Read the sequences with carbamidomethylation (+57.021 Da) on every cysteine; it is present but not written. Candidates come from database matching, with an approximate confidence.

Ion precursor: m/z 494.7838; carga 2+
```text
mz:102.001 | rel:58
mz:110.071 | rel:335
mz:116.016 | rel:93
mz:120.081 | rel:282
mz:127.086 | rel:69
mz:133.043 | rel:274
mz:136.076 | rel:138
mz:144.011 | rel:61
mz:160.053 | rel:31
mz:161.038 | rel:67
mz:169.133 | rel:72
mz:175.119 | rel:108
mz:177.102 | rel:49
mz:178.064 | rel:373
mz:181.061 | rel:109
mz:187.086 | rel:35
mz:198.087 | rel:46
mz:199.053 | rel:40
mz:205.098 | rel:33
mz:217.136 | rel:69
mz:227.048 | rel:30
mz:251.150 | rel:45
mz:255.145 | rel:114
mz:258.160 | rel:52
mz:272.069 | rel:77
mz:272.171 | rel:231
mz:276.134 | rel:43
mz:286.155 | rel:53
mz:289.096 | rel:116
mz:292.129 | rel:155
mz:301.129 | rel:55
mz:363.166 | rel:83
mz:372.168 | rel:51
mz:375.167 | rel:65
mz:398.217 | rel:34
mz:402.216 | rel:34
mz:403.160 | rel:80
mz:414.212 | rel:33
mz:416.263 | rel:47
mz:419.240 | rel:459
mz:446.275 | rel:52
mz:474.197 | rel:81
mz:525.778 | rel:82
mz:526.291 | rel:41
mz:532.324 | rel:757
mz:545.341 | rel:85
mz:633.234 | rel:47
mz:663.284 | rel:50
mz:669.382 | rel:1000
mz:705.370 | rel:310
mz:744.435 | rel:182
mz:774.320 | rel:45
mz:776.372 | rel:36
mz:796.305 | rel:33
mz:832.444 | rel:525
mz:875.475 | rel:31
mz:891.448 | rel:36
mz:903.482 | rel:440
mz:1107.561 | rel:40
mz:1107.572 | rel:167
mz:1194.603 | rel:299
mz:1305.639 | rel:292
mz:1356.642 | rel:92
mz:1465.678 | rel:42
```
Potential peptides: {"LMTNLALGR": "90%"}
Elemental formula: C42H77N13O12S | Error: -0.5 ppm | Matched intensity: 5% | Bond coverage: 4 of 8 | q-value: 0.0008 | Observed mass: 987.553 Da | Order not shown by the fragments: T3-L5, A6-G8
Fragment ions: {"175.12": "y1", "416.26": "y4", "744.44": "y7", "875.48": "y8", "217.14": "a2"}

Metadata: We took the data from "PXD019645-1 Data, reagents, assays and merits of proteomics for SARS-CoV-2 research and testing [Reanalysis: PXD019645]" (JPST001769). The data also served to build spectral libraries for DIA and PRM assays of SARS-CoV-2 proteins. Peptides were produced with trypsin as the protease. The experiment used Orbitrap Fusion Lumos as its mass spectrometer.